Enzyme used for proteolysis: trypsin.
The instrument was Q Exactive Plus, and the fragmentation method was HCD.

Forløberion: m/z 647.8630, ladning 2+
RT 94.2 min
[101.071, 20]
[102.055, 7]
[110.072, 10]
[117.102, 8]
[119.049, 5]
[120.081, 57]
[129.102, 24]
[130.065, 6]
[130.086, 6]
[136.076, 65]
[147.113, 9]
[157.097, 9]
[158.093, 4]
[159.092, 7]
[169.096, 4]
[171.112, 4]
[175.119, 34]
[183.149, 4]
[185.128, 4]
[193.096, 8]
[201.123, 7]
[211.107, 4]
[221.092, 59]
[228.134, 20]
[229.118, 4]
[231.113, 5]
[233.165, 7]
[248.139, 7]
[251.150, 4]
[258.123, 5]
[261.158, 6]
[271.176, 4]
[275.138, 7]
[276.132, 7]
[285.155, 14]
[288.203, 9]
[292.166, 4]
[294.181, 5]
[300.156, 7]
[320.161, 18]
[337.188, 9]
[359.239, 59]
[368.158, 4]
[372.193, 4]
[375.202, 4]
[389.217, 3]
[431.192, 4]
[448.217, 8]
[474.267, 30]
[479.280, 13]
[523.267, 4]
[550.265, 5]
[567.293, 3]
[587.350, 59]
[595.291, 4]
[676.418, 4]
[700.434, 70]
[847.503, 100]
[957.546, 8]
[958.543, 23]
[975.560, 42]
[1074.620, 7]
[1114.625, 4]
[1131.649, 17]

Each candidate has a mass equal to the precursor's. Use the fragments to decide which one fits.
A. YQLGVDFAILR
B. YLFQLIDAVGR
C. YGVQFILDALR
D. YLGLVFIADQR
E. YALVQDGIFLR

C; YGVQFILDALR.

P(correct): 0.99
Explained peaks: 101.071 = Imm-Q, 120.081 = Imm-F, 129.102 = int. GV-CO, 136.076 = Imm-Y, 157.097 = int. GV, 158.093 = y1-NH3, 175.119 = y1, 185.128 = int. AL, 193.096 = a2, 201.123 = int. LD-CO, 221.092 = b2, 228.134 = int. VQ, 229.118 = int. LD, 233.165 = int. FI-CO, 248.139 = int. QF-CO, 261.158 = int. FI, 271.176 = y2-NH3, 276.132 = int. QF, 285.155 = int. GVQ, 288.203 = y2, 292.166 = a3, 294.181 = y5²⁺, 300.156 = int. LDA, 320.161 = b3, 359.239 = y3, 375.202 = int. VQF, 389.217 = int. QFI, 431.192 = b4-NH3, 448.217 = b4, 474.267 = y4, 479.280 = y8-H2O²⁺, 567.293 = a5, 587.350 = y5, 595.291 = b5, 700.434 = y6, 847.503 = y7, 957.546 = y8-H2O, 958.543 = y8-NH3, 975.560 = y8, 1074.620 = y9, 1114.625 = y10-NH3, 1131.649 = y10